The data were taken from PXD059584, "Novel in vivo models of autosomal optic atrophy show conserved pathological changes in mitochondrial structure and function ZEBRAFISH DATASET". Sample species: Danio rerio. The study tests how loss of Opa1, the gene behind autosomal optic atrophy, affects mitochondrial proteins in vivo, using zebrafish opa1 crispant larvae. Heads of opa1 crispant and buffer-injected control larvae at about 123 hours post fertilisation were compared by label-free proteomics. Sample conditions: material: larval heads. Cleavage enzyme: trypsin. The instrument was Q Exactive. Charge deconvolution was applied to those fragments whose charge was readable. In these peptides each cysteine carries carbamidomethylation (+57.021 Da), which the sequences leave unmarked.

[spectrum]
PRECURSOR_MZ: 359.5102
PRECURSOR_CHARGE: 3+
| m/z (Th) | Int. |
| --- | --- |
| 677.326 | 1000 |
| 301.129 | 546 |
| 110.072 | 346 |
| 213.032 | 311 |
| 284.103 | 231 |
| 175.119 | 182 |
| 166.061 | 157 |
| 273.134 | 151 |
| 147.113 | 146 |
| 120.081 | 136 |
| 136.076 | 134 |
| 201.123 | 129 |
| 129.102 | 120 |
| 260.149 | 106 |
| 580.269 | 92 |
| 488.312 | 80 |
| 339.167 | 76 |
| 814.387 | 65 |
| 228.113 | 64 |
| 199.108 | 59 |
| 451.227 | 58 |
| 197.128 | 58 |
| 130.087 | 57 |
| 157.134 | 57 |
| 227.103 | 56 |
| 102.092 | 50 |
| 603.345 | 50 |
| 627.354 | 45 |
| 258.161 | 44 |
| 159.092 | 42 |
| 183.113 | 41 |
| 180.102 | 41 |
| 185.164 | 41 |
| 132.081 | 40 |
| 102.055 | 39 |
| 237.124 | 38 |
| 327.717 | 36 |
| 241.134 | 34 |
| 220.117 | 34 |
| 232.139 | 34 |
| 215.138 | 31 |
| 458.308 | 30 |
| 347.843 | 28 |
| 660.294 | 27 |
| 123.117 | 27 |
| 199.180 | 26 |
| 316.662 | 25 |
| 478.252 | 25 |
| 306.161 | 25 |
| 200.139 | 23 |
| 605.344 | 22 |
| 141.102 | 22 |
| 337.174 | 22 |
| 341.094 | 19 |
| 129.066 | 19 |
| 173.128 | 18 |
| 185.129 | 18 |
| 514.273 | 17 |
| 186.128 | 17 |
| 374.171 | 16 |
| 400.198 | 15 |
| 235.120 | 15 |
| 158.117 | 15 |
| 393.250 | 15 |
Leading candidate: VYHPEFER [99%]
Formula: C50H69N13O14; Theoretical neutral mass: 1075.5087 Da; Intensity explained: 39%; Cleavages seen: 5 of 7; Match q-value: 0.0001; Organism: Danio rerio; Observed mass: 1075.509 Da; Order not shown by the fragments: V1-Y2, F6-E7
Fragment annotation: 677.326 (y5); 110.072 (imm. H); 175.119 (y1); 120.081 (imm. F); 136.076 (imm. Y); 580.269 (y4); 339.167 (y5(2+)); 814.387 (y6); 451.227 (y3); 102.055 (imm. E); 660.294 (y5-17); 374.171 (internal PEF); 400.198 (b3)